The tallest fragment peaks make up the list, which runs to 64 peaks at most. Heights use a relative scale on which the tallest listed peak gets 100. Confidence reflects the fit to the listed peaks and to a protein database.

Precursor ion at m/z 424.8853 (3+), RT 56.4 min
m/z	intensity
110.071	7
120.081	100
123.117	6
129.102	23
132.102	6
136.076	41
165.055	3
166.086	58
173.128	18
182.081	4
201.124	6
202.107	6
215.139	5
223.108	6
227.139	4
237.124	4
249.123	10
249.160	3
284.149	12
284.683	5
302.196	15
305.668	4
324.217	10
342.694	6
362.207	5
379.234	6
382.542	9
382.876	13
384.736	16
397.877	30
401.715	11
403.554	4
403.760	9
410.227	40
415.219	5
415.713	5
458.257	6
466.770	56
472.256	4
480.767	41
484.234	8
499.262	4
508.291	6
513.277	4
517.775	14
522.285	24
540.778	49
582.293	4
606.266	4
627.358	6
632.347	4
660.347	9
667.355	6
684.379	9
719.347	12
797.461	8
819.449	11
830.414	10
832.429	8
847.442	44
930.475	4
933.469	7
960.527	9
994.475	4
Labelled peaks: 166.086 (y1 +F), 627.358 (b5), 684.379 (b6 +G), 342.694 (b6(2+)), 847.442 (b7 +Y), 960.527 (b8 +L), 480.767 (b8(2+)), 249.123 (y2-64), 362.207 (y3-64), 582.293 (y5-64), 305.668 (b5-17(2+)), 667.355 (b6-17), 830.414 (b7-17), 415.219 (b7-18(2+)), 415.713 (b7-17(2+)), 472.256 (b8-17(2+)), 819.449 (a7), 403.554 (precursor-64(3+)), 499.262 (internal LRND), 120.081 (imm. F), 136.076 (imm. Y)
Sequence: KLRNDGYLM(ox)F
Chance of being right: 99%
Alternatives: nothing close
PTMs: oxidation on M9 | Elemental formula: C57H89N15O16S | Mass error: +0.6 ppm | Matched intensity: 43% | Bonds covered: 5 of 9 | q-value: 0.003

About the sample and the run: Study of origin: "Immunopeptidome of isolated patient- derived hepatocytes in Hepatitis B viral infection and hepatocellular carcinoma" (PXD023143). The sample was taken from Homo sapiens. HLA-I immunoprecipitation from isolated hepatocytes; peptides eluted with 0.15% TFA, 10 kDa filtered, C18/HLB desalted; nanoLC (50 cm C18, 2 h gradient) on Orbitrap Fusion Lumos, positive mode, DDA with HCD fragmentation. No protease was used to prepare these peptides. Mass spectrometer Orbitrap Fusion Lumos, fragmentation HCD.